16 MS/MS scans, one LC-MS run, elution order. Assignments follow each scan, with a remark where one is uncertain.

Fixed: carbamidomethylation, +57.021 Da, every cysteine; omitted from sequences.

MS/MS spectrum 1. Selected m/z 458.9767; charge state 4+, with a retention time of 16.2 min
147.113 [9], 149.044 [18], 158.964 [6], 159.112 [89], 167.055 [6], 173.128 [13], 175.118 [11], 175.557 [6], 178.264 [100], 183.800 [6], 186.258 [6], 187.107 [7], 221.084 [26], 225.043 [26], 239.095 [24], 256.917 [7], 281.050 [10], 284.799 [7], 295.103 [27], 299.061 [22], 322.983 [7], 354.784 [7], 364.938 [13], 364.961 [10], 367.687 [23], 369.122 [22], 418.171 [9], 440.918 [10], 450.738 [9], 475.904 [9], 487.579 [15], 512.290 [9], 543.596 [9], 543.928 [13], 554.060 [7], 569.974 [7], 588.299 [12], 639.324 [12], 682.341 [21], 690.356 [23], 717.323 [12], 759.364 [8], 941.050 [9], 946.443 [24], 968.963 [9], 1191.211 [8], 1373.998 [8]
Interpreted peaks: 147.113 -> y1, 159.112 -> a2, 187.107 -> b2, 367.687 -> y6^2+, 487.579 -> y13^3+, 588.299 -> y10^2+, 682.341 -> y12^2+, 946.443 -> y8
Sequence: SVEGPSTTKPDDKEQSK [0.99]
Modifications: none
Calculated mass: 1831.8800 Da
Mass error: -1.2 ppm
Share of listed intensity explained: 26%
Order not shown by the fragments: S1-V2, E3-G4, S6-T7, T8-K9, P10-D11, D12-S16

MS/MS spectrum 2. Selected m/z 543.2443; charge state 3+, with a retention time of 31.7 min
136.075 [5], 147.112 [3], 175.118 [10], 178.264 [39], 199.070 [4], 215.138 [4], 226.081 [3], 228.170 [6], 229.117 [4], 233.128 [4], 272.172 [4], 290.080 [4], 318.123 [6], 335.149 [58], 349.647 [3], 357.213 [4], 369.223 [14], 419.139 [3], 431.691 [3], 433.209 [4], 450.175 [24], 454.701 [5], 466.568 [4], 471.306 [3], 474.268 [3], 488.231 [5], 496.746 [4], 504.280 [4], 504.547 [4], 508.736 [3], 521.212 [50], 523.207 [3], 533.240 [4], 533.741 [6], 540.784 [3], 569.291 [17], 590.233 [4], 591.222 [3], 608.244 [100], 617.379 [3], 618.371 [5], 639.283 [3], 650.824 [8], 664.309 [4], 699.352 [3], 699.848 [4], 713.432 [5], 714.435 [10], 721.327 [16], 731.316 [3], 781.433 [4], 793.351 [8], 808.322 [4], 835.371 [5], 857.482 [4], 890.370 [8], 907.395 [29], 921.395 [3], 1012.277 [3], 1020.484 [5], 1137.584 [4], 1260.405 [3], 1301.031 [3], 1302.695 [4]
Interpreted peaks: 175.118 -> y1, 228.170 -> b2, 290.080 -> CE internal, 318.123 -> y2-17, 335.149 -> y2, 357.213 -> b3, 450.175 -> y3, 504.280 -> b4, 521.212 -> y4, 590.233 -> y5-18, 591.222 -> y5-17, 608.244 -> y5, 664.309 -> b5, 721.327 -> y6, 793.351 -> b6, 835.371 -> y7, 890.370 -> b7-17, 907.395 -> b7, 1020.484 -> b8
Sequence: VKEFCENLSADCR [0.99]
Modifications: only the fixed ones
Calculated mass: 1626.7130 Da
Mass error: -1.2 ppm
Share of listed intensity explained: 59%
Order not shown by the fragments: V1-K2
Probable second peptide in the scan: SSGPYGGGGQYFAKPR (3+, m/z 543.60): 272.172 -> y2, 471.306 -> y4, 618.371 -> y5, 781.433 -> y6, 1137.584 -> y11

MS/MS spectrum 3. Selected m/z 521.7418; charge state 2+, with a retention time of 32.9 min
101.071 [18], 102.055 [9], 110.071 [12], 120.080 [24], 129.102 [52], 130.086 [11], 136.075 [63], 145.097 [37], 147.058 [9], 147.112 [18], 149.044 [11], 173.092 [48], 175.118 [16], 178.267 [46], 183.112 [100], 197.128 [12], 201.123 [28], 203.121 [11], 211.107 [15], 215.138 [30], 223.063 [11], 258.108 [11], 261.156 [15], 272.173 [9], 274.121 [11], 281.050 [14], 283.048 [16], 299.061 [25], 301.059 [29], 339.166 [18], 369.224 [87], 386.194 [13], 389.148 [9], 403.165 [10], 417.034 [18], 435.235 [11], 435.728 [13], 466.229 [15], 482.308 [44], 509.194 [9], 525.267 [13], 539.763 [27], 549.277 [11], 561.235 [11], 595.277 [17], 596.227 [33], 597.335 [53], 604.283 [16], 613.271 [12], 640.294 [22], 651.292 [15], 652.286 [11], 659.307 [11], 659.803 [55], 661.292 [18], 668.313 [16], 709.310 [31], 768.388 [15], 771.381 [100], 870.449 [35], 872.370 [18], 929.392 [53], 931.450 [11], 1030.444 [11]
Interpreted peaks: 136.075 -> imm(Y), 175.118 -> y1, 435.235 -> y3, 549.277 -> y4, 709.310 -> y5, 872.370 -> y6, 929.392 -> y7
Sequence: LGYCNPYR [0.90]
Modifications: only the fixed ones
Calculated mass: 1041.4702 Da
Mass error: -1.1 ppm
Share of listed intensity explained: 13%
Order not shown by the fragments: P6-Y7
Probable second peptide in the scan: EVQEFYKDTYNK (3+, m/z 521.91): 147.112 -> y1, 261.156 -> y2, 525.267 -> y4, 640.294 -> y5, 768.388 -> y6, 931.450 -> y7

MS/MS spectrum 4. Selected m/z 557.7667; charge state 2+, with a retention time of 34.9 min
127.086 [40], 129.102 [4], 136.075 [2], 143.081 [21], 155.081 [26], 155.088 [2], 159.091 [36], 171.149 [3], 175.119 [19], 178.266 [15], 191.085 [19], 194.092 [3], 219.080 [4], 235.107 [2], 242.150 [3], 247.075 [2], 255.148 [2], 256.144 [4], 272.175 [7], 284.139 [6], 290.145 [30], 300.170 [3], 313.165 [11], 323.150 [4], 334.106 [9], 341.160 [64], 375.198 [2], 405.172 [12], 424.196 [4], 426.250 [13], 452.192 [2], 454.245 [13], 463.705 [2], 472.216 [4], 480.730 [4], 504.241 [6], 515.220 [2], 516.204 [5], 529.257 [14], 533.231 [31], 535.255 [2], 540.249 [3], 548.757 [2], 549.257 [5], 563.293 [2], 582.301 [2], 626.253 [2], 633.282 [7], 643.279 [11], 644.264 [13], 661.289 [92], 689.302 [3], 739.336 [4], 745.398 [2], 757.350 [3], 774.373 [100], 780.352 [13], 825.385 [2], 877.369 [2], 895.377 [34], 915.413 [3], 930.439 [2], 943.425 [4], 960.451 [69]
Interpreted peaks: 127.086 -> a2, 155.081 -> b2, 159.091 -> imm(W), 175.119 -> y1, 242.150 -> LQ internal, 256.144 -> PW-28 internal, 272.175 -> WL-28 internal, 284.139 -> PW internal, 290.145 -> y2, 300.170 -> WL internal, 313.165 -> a3, 323.150 -> b3-18, 341.160 -> b3, 405.172 -> y3, 426.250 -> a4, 454.245 -> b4, 472.216 -> y7-17^2+, 480.730 -> y7^2+, 515.220 -> y4-18, 516.204 -> y4-17, 529.257 -> y8^2+, 533.231 -> y4, 548.757 -> precursor-18^2+, 549.257 -> precursor-17^2+, 582.301 -> b5, 643.279 -> y5-18, 644.264 -> y5-17, 661.289 -> y5, 757.350 -> y6-17, 774.373 -> y6, 825.385 -> b7, 943.425 -> y7-17, 960.451 -> y7
Sequence: GPWLQQDDR [0.99]
Modifications: none
Calculated mass: 1113.5203 Da
Mass error: -1.3 ppm
Share of listed intensity explained: 78%
Order not shown by the fragments: none

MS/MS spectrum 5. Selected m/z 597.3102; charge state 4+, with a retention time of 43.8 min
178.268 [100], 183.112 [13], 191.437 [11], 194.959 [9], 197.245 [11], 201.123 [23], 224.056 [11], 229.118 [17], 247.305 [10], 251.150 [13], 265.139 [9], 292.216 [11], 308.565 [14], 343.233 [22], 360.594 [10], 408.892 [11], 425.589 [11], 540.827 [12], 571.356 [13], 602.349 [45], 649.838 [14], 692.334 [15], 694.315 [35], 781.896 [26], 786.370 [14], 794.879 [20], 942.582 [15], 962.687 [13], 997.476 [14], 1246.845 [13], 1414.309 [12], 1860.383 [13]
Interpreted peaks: 251.150 -> y5^2+, 343.233 -> y3, 602.349 -> y6, 694.315 -> b6, 786.370 -> b14-17^2+, 794.879 -> b14^2+
Sequence: DQDHVVPEPLKNESPVTSAPVK [0.60]

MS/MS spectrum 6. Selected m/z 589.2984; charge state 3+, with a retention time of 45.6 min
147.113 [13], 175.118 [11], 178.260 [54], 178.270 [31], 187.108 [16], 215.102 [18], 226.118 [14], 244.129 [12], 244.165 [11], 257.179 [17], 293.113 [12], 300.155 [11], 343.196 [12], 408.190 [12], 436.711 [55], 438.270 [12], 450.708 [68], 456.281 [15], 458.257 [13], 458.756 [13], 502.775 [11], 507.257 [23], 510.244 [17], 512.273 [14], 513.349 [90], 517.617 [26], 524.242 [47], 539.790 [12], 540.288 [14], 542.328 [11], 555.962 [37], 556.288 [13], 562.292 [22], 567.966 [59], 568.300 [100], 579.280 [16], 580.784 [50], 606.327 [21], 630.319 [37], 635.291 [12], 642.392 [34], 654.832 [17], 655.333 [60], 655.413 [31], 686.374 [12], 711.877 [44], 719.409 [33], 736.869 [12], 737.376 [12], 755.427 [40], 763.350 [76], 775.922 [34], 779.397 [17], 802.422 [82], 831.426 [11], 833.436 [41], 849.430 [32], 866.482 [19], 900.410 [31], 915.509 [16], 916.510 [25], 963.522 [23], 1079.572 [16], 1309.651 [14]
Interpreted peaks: 147.113 -> y1, 408.190 -> y3, 450.708 -> b6^2+, 507.257 -> y4, 524.242 -> b7^2+, 542.328 -> y5-64, 567.966 -> precursor-64^3+, 568.300 -> precursor-64^3+ isotope, 580.784 -> b8^2+, 606.327 -> y5, 630.319 -> b9^2+, 635.291 -> b4, 655.413 -> y6-64, 719.409 -> y6, 736.869 -> b11^2+, 737.376 -> b11^2+ isotope, 763.350 -> b5, 866.482 -> y7, 900.410 -> b6
Sequence: YREWQHFLVVNM[+15.9949]K [0.99]
Modifications: oxidation on M12
Calculated mass: 1764.8770 Da
Mass error: -2.1 ppm
Share of listed intensity explained: 37%
Order not shown by the fragments: Y1-W4
Probable second peptide in the scan: VDKITEYLCEPLRK (3+, m/z 588.65): 215.102 -> b2, 343.196 -> b3, 456.281 -> b4, 513.349 -> y4, 642.392 -> y5, 686.374 -> b6, 802.422 -> y6, 849.430 -> b7, 915.509 -> y7

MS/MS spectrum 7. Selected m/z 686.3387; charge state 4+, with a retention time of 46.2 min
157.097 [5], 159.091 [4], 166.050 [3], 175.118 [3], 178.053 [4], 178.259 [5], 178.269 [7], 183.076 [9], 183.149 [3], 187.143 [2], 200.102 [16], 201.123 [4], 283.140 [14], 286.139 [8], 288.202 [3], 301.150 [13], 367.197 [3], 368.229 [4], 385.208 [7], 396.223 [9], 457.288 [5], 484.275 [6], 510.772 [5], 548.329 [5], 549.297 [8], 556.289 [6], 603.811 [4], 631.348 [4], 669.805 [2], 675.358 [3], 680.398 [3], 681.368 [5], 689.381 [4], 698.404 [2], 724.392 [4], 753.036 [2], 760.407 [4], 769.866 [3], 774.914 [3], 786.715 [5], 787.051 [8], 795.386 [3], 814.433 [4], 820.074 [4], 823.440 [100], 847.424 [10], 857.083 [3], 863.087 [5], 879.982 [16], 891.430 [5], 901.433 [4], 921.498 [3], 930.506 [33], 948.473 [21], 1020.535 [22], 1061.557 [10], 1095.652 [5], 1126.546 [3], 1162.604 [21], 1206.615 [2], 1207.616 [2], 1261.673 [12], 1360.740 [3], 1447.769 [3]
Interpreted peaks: 157.097 -> b2, 159.091 -> imm(W), 286.139 -> b3, 367.197 -> b4-18, 385.208 -> b4, 510.772 -> y10^2+, 603.811 -> y11^2+, 689.381 -> y7, 753.036 -> y21^3+, 786.715 -> y22^3+, 787.051 -> y22^3+ isotope, 901.433 -> b17-18^2+, 1020.535 -> y10, 1206.615 -> y11, 1207.616 -> y11 isotope
Sequence: GVEVTVGHEQEEGGKWPYAGTAEAIK [0.90]
Modifications: none
Calculated mass: 2741.3297 Da
Mass error: -1.4 ppm
Share of listed intensity explained: 17%
Order not shown by the fragments: G1-V2, V6-K15, P17-A19, G20-K26

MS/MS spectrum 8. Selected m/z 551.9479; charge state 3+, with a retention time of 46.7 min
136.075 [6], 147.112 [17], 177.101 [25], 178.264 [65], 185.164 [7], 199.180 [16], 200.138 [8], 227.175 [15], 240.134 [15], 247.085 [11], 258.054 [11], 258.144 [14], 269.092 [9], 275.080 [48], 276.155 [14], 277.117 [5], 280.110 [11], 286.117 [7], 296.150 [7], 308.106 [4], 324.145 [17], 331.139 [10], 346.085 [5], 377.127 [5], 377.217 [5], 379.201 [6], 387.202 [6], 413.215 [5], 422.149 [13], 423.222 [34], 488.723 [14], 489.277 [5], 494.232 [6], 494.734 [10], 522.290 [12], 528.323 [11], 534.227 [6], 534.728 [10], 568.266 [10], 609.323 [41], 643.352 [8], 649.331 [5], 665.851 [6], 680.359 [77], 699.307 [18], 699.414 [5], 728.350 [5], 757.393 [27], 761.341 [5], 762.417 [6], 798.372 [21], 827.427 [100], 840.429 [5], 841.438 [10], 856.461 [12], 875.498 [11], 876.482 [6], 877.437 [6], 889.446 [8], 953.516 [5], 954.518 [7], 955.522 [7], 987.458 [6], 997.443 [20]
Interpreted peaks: 147.112 -> y1, 296.150 -> a2, 324.145 -> b2, 379.201 -> y7^2+, 528.323 -> y5, 568.266 -> b4, 643.352 -> y6, 665.851 -> y12^2+, 699.307 -> b5, 757.393 -> y7, 798.372 -> b6, 856.461 -> y8, 955.522 -> y9
Sequence: HWPFMVVNDAGRPK [0.99]
Modifications: none
Calculated mass: 1652.8246 Da
Mass error: -1.6 ppm
Share of listed intensity explained: 18%
Order not shown by the fragments: H1-W2, P3-F4, A10-P13
Probable second peptide in the scan: NCFASVFEK (2+, m/z 551.25): 275.080 -> b2, 276.155 -> y2, 422.149 -> b3, 423.222 -> y3, 522.290 -> y4, 609.323 -> y5, 680.359 -> y6, 827.427 -> y7, 987.458 -> y8

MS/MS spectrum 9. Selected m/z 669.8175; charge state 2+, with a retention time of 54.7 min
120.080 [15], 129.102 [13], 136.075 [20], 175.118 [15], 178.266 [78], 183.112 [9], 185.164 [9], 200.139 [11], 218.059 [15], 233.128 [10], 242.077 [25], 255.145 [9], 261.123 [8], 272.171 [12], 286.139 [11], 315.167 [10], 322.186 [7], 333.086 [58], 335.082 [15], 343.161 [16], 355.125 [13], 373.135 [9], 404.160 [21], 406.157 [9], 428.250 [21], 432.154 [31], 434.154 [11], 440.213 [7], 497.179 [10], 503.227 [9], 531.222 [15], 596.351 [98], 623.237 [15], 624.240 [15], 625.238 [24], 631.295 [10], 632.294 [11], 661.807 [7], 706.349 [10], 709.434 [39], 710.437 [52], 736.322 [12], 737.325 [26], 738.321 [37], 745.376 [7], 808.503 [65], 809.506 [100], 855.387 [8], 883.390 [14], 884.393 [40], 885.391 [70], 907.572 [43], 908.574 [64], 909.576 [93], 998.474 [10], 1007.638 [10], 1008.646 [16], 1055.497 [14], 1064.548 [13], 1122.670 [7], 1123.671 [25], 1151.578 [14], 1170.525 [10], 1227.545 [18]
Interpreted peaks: 120.080 -> imm(F), 175.118 -> y1, 286.139 -> b3, 315.167 -> a4, 343.161 -> b4, 623.237 -> y4, 736.322 -> y5, 883.390 -> y6
Sequence: LGDGLFLQCCR [0.90]
Modifications: only the fixed ones
Calculated mass: 1337.6220 Da
Mass error: -1.2 ppm
Share of listed intensity explained: 7%
Order not shown by the fragments: L1-D3, Q8-C10

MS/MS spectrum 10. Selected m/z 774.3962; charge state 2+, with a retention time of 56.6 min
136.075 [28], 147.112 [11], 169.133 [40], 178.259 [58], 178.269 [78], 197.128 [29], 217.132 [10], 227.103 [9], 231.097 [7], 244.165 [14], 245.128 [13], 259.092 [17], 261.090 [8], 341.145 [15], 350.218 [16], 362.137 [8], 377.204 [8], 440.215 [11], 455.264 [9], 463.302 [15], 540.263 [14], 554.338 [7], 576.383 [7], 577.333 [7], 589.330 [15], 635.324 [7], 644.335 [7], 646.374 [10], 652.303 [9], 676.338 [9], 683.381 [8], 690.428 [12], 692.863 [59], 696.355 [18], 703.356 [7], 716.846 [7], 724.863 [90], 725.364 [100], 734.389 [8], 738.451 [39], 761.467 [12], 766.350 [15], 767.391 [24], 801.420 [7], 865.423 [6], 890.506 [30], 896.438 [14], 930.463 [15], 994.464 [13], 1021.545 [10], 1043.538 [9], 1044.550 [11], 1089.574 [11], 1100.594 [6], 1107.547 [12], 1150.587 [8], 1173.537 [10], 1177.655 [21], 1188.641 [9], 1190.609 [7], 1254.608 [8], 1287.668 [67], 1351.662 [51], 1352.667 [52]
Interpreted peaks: 169.133 -> a2, 197.128 -> b2, 455.264 -> PPFL internal, 554.338 -> b5, 644.335 -> y11-64^2+, 676.338 -> y11^2+, 683.381 -> b6, 692.863 -> y12-64^2+, 724.863 -> y12^2+, 725.364 -> y12^2+ isotope, 766.350 -> y6, 801.420 -> y7-64, 865.423 -> y7, 930.463 -> y8-64, 994.464 -> y8, 1107.547 -> y9, 1254.608 -> y10, 1287.668 -> y11-64, 1351.662 -> y11, 1352.667 -> y11 isotope
Sequence: VPPFLEVTQQSM[+15.9949]R [0.99]
Modifications: oxidation on M12
Calculated mass: 1546.7814 Da
Mass error: -2.3 ppm
Share of listed intensity explained: 47%
Order not shown by the fragments: T8-R13

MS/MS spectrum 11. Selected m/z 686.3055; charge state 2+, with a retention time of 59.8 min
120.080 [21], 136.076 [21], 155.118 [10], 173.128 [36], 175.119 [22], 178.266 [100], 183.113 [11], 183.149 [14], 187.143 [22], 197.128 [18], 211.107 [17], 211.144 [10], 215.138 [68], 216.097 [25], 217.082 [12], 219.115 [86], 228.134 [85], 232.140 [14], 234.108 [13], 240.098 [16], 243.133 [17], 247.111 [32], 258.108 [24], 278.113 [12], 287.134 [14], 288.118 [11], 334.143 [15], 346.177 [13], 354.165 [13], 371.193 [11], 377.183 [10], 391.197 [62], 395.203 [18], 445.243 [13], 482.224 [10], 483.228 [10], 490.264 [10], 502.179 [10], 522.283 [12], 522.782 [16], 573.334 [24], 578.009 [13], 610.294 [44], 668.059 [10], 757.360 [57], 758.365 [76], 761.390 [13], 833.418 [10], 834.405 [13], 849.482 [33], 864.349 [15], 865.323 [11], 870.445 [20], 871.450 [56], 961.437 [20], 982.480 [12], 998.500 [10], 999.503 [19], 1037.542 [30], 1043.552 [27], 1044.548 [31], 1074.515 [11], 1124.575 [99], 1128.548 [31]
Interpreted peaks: 120.080 -> imm(F), 136.076 -> imm(Y), 211.107 -> b2-17, 216.097 -> y2-18, 217.082 -> y2-17, 228.134 -> b2, 234.108 -> y2, 287.134 -> y3-18, 288.118 -> y3-17, 391.197 -> b3, 490.264 -> b4, 864.349 -> y8-18, 865.323 -> y8-17
Sequence: LNYVFDEGEANT [0.90]
Modifications: none
Calculated mass: 1370.5990 Da
Mass error: -1.9 ppm
Share of listed intensity explained: 19%
Order not shown by the fragments: L1-N2, F5-A10, N11-T12
Probable second peptide in the scan: ELEQLFSQYGR (2+, m/z 685.34): 175.119 -> y1, 232.140 -> y2, 243.133 -> b2, 395.203 -> y3, 610.294 -> y5, 757.360 -> y6, 870.445 -> y7, 998.500 -> y8

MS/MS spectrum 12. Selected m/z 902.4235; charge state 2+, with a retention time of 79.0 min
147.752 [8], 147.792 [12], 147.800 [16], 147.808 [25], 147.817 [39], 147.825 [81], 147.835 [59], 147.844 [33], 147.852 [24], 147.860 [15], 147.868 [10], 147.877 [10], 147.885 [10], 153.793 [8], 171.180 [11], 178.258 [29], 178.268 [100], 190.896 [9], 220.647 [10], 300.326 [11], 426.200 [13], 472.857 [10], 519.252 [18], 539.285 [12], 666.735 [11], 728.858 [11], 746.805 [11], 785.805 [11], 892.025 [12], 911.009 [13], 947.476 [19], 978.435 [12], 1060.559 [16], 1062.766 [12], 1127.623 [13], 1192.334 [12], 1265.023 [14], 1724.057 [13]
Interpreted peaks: 519.252 -> y5, 947.476 -> y9, 1060.559 -> y10
Sequence: [+42.0106]-M[+15.9949]EPAEQLSELVSAEGR [0.60]

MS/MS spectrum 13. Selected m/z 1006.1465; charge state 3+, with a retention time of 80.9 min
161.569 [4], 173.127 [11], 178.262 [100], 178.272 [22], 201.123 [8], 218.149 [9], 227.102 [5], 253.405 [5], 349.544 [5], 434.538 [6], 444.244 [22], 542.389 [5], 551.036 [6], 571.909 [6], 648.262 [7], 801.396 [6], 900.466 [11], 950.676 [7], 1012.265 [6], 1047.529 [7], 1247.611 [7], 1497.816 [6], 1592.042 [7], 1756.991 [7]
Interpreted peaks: 173.127 -> a2, 201.123 -> b2, 218.149 -> y2, 444.244 -> y4, 801.396 -> y7, 900.466 -> y8, 1047.529 -> y9, 1247.611 -> y11
Sequence: SLEPLPSSGPDFGGLGEEAEFVEVEPEAK [0.90]
Modifications: none
Calculated mass: 3015.4237 Da
Mass error: -2.0 ppm
Share of listed intensity explained: 29%
Order not shown by the fragments: S1-L2, E3-E18, A19-E20, E23-E25, P26-E27, A28-K29

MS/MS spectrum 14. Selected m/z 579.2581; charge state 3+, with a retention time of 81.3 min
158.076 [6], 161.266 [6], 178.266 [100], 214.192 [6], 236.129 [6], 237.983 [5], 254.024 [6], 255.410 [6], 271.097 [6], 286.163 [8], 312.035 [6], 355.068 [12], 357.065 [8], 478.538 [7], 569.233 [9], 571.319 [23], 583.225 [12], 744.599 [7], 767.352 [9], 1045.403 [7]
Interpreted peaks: 571.319 -> b6, 583.225 -> y10^2+
Sequence: IVDSGVQTDDEDATDR [0.60]

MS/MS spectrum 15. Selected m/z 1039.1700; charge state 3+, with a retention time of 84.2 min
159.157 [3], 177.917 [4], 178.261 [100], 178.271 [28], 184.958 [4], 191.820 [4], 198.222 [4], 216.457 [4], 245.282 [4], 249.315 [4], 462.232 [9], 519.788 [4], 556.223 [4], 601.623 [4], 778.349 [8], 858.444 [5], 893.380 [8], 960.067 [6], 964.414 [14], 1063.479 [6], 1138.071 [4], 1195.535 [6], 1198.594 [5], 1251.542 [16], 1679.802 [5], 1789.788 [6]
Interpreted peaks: 462.232 -> y4, 778.349 -> y7, 858.444 -> b8, 893.380 -> y8, 964.414 -> y9, 1063.479 -> y10, 1251.542 -> y12
Sequence: WLPAAATFPVQDPASGAALGMVADCGVSEAR [0.60]

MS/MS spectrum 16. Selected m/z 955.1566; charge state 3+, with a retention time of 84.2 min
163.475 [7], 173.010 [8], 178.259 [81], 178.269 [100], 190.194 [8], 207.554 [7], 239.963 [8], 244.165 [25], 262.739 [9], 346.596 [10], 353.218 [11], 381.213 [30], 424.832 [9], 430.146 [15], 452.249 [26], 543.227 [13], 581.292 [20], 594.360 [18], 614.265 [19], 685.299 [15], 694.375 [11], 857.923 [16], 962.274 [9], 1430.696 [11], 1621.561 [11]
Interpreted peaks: 244.165 -> y2, 353.218 -> a4, 381.213 -> b4, 452.249 -> b5, 581.292 -> b6, 594.360 -> y6, 694.375 -> b7, 857.923 -> y17^2+, 1430.696 -> y14
Sequence: [-17.0265]-QVAVAELLENVGQVNEHDGGVQPGPVPK [0.90]
Modifications: cyclisation to pyroglutamate on the N-terminus
Calculated mass: 2862.4512 Da
Mass error: -1.1 ppm
Share of listed intensity explained: 34%
Order not shown by the fragments: Q1-V4, L8-V11, G12-V14, N15-Q22, P23-V26, P27-K28

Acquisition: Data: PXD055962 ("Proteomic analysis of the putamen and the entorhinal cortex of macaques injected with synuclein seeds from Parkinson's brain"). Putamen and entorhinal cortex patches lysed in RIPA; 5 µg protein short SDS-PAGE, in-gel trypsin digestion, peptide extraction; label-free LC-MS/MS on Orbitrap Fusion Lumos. Sample conditions: organism: Papio (baboon). Digestion was done with trypsin. Instrument: Orbitrap Fusion Lumos; fragmentation: HCD.